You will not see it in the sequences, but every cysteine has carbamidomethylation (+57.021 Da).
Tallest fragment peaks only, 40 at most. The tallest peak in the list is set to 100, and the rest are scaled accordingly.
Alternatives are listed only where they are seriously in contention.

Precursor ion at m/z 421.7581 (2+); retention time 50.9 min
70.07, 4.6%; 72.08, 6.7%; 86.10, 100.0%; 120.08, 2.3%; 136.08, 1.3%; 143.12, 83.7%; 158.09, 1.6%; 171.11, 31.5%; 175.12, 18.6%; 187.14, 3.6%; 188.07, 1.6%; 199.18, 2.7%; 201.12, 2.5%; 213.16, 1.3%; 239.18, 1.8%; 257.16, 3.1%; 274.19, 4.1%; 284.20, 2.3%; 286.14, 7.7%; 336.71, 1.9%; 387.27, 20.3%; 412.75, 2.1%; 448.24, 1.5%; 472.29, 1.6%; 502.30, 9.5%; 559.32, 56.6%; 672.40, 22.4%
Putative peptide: GLLGDLVR
Estimated probability: 0.99
Elemental formula: C37H67N11O11
Monoisotopic mass: 841.5022 Da
Intensity explained: 94%
From protein: PemK-like protein (FRAAL0833, Q0RSG1)
Peak identities: imm V 72.08 | imm L/I 86.10 | a2 143.12 | y1-NH3 158.09 | b2 171.11 | y1 175.12 | LV internal 213.16 | y2-NH3 257.16 | y2 274.19 | b3 284.20 | LGD internal 286.14 | y6^2 336.71 | y3 387.27 | prec-H2O^2 412.75 | y4 502.30 | y5 559.32 | y6 672.40

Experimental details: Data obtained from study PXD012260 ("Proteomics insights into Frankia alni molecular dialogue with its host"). The specimen is from Frankia alni ACN14a. The sample: strain: ACN14a. Digestion of the proteins employed trypsin. Instrument | Q Exactive.